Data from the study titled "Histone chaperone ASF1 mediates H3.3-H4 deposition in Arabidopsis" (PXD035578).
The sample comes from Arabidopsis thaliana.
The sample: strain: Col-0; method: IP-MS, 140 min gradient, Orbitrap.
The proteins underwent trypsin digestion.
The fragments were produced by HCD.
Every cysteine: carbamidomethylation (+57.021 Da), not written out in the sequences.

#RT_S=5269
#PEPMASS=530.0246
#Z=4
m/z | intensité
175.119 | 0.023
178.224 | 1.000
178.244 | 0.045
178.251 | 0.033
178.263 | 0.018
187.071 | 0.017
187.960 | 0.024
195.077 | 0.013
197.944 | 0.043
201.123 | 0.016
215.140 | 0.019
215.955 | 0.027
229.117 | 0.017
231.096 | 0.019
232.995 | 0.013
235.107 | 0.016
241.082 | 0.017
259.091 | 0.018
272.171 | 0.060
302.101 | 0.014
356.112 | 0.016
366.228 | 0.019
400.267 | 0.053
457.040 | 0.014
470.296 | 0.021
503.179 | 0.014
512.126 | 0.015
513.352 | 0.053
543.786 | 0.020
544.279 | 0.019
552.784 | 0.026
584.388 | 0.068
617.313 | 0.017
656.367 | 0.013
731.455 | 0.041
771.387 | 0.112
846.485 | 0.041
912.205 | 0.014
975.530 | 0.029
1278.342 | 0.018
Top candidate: KDLLGEDLEEEDFALKPR, confident
Mods: none | Formula: C93H149N23O33 | Calculated mass: 2116.0688 Da | Mass error: +0.2 ppm | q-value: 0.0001 | Neutral mass: 2116.069 Da | Residues whose order the peaks leave open: K1-L4, G5-E6
Ions assigned:
ion	m/z
b7+	771.387
y5+	584.388
y2+	272.171
y4+	513.352
y3+	400.267
y7+	846.485
y6+	731.455
y8+	975.530
y9++	552.784
y1+	175.119
b4+	470.296
y9-H2O++	543.786
y9-NH3++	544.279
y6++	366.228
y10++	617.313
int(GED)	302.101
b6+	656.367